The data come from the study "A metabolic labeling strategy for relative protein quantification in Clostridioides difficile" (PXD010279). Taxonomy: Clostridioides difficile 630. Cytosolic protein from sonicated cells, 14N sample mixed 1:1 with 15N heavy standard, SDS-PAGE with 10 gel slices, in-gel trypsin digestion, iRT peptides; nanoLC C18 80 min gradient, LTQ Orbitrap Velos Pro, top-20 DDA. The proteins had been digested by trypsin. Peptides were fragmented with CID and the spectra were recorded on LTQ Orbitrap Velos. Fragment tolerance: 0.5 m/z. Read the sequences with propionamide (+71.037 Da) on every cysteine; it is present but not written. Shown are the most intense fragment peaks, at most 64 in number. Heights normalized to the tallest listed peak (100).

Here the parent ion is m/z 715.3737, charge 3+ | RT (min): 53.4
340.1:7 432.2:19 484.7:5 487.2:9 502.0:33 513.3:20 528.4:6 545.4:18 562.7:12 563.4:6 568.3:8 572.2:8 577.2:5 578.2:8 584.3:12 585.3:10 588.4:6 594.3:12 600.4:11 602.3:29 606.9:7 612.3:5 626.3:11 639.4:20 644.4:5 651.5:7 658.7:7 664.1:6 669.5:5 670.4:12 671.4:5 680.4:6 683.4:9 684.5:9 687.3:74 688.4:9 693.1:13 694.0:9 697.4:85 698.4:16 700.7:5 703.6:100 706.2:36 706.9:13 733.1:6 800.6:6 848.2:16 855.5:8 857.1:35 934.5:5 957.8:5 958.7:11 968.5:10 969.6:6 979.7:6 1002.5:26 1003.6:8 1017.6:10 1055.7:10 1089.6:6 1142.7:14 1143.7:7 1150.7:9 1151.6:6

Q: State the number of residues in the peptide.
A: A total of 21 residues.

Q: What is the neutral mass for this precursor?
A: Result 2143.099 Da; calc: (m/z − 1.00728) × 3.

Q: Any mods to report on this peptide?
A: No modifications to list.

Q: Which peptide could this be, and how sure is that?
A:
* KAVVDVENLSSPSDGTLPTSK - 0.98

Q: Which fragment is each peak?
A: 703.6 y7, 857.1 b17(2+), 502.0 y10(2+), 1002.5 y10, 513.3 b5, 432.2 y4, 545.4 y5 or y11(2+), 848.2 b17-H2O(2+), 1142.7 b11, 1055.7 b10, 968.5 b9, 855.5 b8, 1003.6 y10 isotope, 1143.7 b11 isotope, 969.6 b9 isotope, 1089.6 y11, 664.1 b13(2+), 612.3 b6

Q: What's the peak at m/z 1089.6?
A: The peak at m/z 1089.6 comes from y11, that is, the last 11 residues (SPSDGTLPTSK), charge 1+.

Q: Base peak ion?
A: You are looking at y7 at m/z 703.6, which corresponds to the last 7 residues (GTLPTSK), charge 1+.